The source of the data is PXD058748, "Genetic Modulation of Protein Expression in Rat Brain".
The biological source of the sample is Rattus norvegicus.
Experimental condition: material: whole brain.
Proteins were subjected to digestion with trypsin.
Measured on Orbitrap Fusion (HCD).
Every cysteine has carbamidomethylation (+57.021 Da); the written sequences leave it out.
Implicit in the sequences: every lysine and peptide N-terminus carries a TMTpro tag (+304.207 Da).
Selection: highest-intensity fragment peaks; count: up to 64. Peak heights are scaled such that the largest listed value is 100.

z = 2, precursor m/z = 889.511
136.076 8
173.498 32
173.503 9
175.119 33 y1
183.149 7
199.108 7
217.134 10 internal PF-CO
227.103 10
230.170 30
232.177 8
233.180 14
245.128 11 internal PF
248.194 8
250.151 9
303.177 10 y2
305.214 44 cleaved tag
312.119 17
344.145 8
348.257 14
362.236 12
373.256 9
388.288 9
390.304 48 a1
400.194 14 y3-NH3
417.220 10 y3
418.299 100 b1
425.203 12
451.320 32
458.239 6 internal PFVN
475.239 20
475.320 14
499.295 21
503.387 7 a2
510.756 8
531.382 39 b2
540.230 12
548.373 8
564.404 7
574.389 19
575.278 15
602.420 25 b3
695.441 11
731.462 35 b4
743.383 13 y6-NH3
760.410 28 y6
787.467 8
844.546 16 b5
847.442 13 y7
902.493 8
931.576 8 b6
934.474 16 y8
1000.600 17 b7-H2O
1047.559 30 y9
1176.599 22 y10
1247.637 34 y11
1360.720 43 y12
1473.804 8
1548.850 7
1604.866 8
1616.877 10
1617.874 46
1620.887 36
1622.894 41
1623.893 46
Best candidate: LLAELSSPFVNQR
Estimated confidence: confident, 99%
Mods: only the fixed ones; Formula: C74[13C]7H133N19[15N]2O23; Backbone bonds with an ion: 10 of 12